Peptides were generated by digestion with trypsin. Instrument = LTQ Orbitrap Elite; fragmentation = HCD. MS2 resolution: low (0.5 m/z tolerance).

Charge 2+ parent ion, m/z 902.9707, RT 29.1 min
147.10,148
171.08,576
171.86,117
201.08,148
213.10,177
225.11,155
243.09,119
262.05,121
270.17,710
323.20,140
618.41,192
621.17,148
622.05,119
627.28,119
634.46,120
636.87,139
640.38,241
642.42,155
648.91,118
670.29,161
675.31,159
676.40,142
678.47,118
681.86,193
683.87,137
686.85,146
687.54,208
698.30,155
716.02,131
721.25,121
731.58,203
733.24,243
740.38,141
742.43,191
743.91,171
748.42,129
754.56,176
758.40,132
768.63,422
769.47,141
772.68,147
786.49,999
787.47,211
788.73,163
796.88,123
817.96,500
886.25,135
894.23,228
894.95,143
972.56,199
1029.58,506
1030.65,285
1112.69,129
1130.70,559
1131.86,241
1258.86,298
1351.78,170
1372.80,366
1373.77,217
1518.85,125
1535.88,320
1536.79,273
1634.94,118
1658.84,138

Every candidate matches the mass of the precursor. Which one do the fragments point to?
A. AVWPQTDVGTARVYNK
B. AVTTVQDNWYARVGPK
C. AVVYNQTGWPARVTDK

Answer: C

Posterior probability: 99%
Ions assigned: y_1 = 147.10 | y_2 = 262.05 | y_5 = 618.41 | y_7 = 786.49 | y_8 = 972.56 | y_9 = 1029.58 | y_10 = 1130.70 | y_11 = 1258.86 | y_12 = 1372.80 | y_12++ = 686.85 | y_13 = 1535.88 | y_13++ = 768.63 | y_14 = 1634.94 | y_14++ = 817.96 | b_2 = 171.08 | b_3 = 270.17 | b_6 = 675.31 | b_14++ = 772.68 | b_15 = 1658.84 | y_10-H2O = 1112.69 | y_13-NH3 = 1518.85 | b_7-H2O = 758.40 | a_7 = 748.42 | prec-H2O++ = 894.23 | y_7 isotope = 787.47 | y_9 isotope = 1030.65 | y_10 isotope = 1131.86 | y_12 isotope = 1373.77 | y_13 isotope = 1536.79